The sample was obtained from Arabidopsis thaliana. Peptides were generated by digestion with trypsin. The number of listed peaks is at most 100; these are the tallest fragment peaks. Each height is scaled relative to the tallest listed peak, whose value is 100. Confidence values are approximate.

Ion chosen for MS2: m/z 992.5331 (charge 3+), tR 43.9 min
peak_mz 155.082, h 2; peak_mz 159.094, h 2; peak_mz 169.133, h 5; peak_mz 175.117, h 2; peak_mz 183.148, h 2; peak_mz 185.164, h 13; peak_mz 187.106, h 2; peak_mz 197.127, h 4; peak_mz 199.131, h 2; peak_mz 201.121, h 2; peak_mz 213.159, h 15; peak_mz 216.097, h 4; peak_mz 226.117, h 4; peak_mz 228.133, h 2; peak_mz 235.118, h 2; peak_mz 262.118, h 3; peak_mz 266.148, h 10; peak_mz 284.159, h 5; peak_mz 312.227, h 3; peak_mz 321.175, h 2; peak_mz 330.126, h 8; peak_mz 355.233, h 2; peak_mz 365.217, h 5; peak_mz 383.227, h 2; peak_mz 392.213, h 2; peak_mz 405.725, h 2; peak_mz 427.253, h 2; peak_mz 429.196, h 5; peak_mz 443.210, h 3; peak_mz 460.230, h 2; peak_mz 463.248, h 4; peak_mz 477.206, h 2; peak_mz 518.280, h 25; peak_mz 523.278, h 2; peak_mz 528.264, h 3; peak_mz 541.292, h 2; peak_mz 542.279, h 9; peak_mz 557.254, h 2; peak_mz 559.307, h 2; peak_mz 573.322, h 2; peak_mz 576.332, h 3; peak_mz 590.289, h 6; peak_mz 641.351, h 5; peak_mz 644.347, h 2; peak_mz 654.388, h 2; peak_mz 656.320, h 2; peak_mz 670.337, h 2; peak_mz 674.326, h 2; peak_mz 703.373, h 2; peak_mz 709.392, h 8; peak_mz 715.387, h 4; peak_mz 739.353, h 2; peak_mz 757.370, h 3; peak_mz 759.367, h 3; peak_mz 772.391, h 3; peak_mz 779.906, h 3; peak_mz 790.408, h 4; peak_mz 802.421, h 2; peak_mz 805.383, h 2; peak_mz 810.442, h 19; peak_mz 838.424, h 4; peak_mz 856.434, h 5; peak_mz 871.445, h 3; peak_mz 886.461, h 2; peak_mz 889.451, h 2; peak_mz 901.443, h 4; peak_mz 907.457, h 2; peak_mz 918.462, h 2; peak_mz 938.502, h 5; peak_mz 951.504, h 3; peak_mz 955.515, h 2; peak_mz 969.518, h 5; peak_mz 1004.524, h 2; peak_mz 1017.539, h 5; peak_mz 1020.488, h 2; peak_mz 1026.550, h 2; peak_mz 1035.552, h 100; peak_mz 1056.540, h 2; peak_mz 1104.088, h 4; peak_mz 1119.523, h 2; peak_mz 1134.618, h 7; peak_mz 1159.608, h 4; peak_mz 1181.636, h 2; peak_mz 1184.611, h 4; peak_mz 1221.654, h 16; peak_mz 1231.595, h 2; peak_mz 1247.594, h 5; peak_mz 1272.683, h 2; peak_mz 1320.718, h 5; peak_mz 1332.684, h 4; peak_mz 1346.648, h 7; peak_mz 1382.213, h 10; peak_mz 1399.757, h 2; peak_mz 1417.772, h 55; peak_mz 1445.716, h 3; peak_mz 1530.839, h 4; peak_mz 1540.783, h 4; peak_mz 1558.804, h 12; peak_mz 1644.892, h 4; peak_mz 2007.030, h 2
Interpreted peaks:
ion	m/z
y3	321.18
y4	392.21
y5	463.25
y6	576.33
y8	810.44
y8++	405.73
y10	938.50
y11	1035.55
y11++	518.28
y12	1134.62
y13	1221.65
y14	1320.72
y15	1417.77
y15++	709.39
y17	1644.89
y22++	1104.09
y26++	1332.68
y27++	1382.21
b2	213.16
b3	312.23
b4	427.25
b5	542.28
b6	641.35
b8	856.43
b9	969.52
b11	1184.61
b13	1445.72
b14	1558.80
y6-NH3	559.31
y11-H2O	1017.54
y15-H2O	1399.76
y23-NH3++	1159.61
b8-H2O	838.42
b9-H2O	951.50
b14-H2O	1540.78
a2	185.16
int. PG	155.08
int. PV-CO	169.13
int. VS	187.11
int. PV	197.13
int. SL	201.12
int. QS	216.10
int. PGA	226.12
int. VQ	228.13
int. PH	235.12
int. FN	262.12
int. PVS-H2O	266.15
int. PVS	284.16
int. VDD	330.13
int. PVSV	383.23
int. VVDD	429.20
int. PGAPH	460.23
int. SQFN	477.21
Proposed sequence: IVVDDVQSLSQFNLPVSVPGAPHLAASSK 99%
PTMs: none | Monoisotopic mass: 2974.5764 Da | Bond coverage: 22 of 28 | Order taken from the database: I1-V2, S10-Q11, G20-A21, P22-H23, S27-K29